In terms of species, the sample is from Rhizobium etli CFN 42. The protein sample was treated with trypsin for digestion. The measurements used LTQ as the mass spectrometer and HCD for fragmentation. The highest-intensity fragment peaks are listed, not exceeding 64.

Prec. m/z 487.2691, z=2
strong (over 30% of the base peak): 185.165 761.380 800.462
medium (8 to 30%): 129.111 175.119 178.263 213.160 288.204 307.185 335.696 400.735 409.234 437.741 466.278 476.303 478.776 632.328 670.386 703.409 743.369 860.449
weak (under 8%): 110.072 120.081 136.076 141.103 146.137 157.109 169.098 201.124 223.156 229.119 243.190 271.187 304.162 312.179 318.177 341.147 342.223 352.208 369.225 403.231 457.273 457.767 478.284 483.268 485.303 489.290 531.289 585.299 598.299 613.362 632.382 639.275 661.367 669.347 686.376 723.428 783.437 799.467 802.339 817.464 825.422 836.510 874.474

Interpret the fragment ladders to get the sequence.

Neutral precursor mass: 972.524 Da, from m/z 487.2691 at charge 2+.

y ladder from the C-terminus, baseline water + proton = 19.018:
y1 175.119: +156.101 = R
y2 304.162: +129.043 = E
y3 403.231: +99.069 = V
y4 531.289: +128.058 = Q
y6 761.380: +230.091 = possibly E + T, or M + V (order not shown)
y7 860.449: +99.069 = V
Remainder from the last y ion to MH+: 113.08 = L/I

These singly charged ions give only part of the sequence: LV<gap 230.091>QVER. Each L may be isoleucine.

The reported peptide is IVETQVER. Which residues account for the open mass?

- ET: calculated 230.090, observed 230.091
Total: 972.524 Da calculated, 972.524 Da from the precursor.

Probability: 99%
Assignments:
* 157.109 = y1-H2O
* 175.119 = y1
* 185.165 = a2
* 201.124 = internal VE-CO
* 213.160 = b2
* 229.119 = internal VE
* 304.162 = y2
* 403.231 = y3
* 531.289 = y4
* 743.369 = y6-H2O
* 761.380 = y6
* 860.449 = y7